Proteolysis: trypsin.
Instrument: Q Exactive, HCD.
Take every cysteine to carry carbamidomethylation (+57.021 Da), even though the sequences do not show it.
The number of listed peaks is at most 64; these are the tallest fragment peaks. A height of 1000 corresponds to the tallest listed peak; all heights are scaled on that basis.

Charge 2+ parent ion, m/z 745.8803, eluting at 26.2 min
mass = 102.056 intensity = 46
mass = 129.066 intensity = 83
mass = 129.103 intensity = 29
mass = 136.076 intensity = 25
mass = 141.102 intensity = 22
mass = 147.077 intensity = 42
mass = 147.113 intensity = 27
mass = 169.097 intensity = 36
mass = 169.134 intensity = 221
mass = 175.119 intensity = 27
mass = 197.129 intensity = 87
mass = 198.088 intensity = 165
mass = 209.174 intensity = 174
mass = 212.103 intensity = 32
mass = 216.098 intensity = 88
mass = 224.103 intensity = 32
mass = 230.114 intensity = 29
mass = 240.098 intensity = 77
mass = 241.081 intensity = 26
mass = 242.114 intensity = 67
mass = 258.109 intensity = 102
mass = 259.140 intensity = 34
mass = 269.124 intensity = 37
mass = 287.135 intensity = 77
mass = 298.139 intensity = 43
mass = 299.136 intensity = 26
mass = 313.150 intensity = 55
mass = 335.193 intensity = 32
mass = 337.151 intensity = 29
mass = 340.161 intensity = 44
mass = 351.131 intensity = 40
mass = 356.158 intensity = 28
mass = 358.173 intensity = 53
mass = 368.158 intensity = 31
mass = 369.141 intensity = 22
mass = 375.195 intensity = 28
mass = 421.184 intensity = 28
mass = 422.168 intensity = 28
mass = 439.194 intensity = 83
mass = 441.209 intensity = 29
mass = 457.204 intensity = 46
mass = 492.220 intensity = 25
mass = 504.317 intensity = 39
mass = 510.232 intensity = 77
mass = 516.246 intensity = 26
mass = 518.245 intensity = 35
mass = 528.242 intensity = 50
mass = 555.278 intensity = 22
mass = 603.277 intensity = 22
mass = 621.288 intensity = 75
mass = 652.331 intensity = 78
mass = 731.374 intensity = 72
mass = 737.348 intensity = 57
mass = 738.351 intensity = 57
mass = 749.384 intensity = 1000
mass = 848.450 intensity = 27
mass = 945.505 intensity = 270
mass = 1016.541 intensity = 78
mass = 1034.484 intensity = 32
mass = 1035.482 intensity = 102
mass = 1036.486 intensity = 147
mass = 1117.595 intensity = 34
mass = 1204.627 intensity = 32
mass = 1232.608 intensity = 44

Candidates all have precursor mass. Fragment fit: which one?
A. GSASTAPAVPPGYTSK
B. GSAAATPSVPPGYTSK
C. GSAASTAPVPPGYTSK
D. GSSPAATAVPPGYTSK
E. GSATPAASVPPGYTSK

The answer is C, GSAASTAPVPPGYTSK. Tally of matched b and y ions: 8 for A, 10 for B, 12 for C, 6 for D and 7 for E.

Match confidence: near certain, 99%
Labelled peaks: 749.384 -> y7 | 945.505 -> y9 | 169.134 -> PV-CO internal | 198.088 -> b3-H2O | 216.098 -> b3 | 197.129 -> PV internal | 1016.541 -> y10 | 652.331 -> y6 | 287.135 -> b4 | 731.374 -> y7-H2O | 528.242 -> b7-H2O | 457.204 -> b6-H2O | 269.124 -> b4-H2O | 169.097 -> AP internal | 1117.595 -> y11 | 259.140 -> a4 | 1204.627 -> y12 | 335.193 -> y3 | 212.103 -> SAA-H2O internal | 230.114 -> SAA internal | 129.103 -> y1-H2O | 356.158 -> b5-H2O | 147.113 -> y1 | 848.450 -> y8 | 516.246 -> PPGYT internal | 136.076 -> imm. Y | 603.277 -> PPGYTS internal | 141.102 -> AP-CO internal | 555.278 -> y5